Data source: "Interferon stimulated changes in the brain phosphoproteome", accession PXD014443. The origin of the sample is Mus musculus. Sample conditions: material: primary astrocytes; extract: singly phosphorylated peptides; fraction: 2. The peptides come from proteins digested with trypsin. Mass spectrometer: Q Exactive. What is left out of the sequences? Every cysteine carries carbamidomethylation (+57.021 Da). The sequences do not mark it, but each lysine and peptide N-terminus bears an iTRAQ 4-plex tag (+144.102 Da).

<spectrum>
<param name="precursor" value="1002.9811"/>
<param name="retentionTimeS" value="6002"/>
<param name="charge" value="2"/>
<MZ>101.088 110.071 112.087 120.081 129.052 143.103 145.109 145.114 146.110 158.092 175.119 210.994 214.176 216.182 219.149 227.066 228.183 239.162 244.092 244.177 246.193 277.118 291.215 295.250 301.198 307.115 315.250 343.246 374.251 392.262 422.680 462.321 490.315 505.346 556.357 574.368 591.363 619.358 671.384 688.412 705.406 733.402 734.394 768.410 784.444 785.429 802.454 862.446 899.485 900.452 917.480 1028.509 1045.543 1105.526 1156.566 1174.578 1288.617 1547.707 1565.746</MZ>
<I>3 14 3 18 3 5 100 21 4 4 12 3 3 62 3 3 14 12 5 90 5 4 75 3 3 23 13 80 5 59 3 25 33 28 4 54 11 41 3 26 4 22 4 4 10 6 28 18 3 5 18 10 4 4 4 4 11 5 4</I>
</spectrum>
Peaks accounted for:
- 291.215: y1
- 392.262: y2
- 505.346: y3
- 244.177: b1
- 343.246: b2
- 490.315: b3
- 619.358: b4
- 733.402: b5
- 862.446: b6
- 1105.526: b8
- 374.251: y2-H2O
- 574.368: y4-H3PO4
- 688.412: y5-H3PO4
- 802.454: y6-H3PO4
- 917.480: y7-H3PO4
- 1045.543: y8-H3PO4
- 1174.578: y9-H3PO4
- 1288.617: y10-H3PO4
- 216.182: a1
- 315.250: a2
- 462.321: a3
- 591.363: a4
- 705.406: a5
- 244.092: internal-EN
- 277.118: internal-FE
- 120.081: imm. F
- 145.109: intact tag
- 146.110: intact tag isotope
Peptide call: VVFENEQDNNS(+79.97)LTK, probability 99%
PTMs: phosphorylation on S11; Molecular formula: C77[13C]6H134N21[15N]2O32P; Monoisotopic mass: 2003.9445 Da; Share of listed intensity explained: 81%; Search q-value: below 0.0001; Source protein: Bridge-like lipid transfer protein family member 1 (Bltp1, A2AAE1); Species: Mus musculus; Order not shown by the fragments: Q7-D8, N9-S11